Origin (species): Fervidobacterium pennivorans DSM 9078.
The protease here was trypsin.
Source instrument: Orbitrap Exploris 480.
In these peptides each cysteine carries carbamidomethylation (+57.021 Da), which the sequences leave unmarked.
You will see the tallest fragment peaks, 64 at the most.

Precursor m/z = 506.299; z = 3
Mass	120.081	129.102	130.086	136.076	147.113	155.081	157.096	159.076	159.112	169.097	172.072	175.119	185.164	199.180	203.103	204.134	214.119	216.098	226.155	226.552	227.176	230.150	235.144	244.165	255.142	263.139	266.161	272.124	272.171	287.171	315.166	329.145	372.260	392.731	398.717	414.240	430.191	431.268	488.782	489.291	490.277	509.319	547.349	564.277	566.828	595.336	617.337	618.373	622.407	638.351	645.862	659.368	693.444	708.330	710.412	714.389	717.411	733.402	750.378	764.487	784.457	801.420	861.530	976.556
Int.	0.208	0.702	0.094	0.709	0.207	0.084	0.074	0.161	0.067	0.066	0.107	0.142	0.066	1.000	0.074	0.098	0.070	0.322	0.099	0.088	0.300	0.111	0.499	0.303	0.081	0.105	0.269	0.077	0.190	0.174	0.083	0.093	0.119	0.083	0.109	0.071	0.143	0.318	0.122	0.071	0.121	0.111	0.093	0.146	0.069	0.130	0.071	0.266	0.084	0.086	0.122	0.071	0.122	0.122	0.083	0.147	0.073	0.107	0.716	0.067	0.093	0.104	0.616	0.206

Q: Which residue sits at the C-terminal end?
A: Lysine, symbol K.

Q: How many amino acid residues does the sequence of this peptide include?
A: Its length is 15 residues.

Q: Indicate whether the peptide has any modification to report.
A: No reportable modification.

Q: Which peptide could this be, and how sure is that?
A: LLTGGVDPAALHKPK
Est. probability: 0.99

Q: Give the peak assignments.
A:
* 199.180 = a2
* 129.102 = y1-H2O
* 861.530 = y8
* 216.098 = int(TGG)
* 431.268 = y8++
* 244.165 = y2
* 227.176 = b2
* 618.373 = int(PAALHK)
* 147.113 = y1
* 976.556 = y9
* 595.336 = y12++
* 645.862 = y13++
* 693.444 = y6
* 488.782 = y9++
* 490.277 = int(PAALH)
* 372.260 = y3
* 509.319 = y4
* 226.155 = y2-H2O
* 130.086 = y1-NH3
* 329.145 = int(GGVD)
* 638.351 = b7-H2O
* 622.407 = y5
* 315.166 = int(TGGV)
* 272.124 = int(GVD)
* 214.119 = int(GGV)
* 566.828 = y11++